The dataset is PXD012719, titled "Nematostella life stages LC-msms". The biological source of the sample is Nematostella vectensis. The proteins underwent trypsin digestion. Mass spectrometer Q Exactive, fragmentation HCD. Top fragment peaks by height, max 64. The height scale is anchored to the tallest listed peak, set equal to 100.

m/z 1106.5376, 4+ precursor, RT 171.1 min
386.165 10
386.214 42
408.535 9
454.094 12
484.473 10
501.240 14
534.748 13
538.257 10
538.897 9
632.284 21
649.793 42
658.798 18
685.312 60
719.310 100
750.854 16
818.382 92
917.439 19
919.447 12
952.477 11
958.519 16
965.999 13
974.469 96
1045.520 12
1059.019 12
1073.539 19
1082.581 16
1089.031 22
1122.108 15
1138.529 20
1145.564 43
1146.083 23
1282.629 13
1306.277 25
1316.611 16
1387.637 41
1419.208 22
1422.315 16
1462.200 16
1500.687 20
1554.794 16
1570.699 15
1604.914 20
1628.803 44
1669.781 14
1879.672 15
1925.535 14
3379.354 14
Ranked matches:
1) HAWTFNETVETAISC[+57.0215]LSSVLSADFKPSELEVGVVSMDNPR | high, 90%
Elemental formula: C193H300N50O65S2
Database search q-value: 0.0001
From protein: Proteasome subunit alpha type (NEMVEDRAFT_v1g238636, A7RIX7)
Residues: 187-226
Species: Nematostella vectensis
Neutral mass: 4422.121 Da
Identified fragments: 386.21 y3 | 501.24 y4 | 534.75 b9-18^2 | 632.28 y5 | 649.79 b11-18^2 | 658.80 b11^2 | 685.31 b12-18^2 | 719.31 y6 | 750.85 b13^2 | 818.38 y7 | 917.44 y8 | 952.48 y17^2 | 974.47 y9 | 1045.52 y19^2 | 1073.54 y10 | 1089.03 y20^2 | 1145.56 y21^2 | 1316.61 b11 | 1387.64 b12 | 1462.20 y27^2 | 1500.69 b13 | 1570.70 b14-17 | 1628.80 y15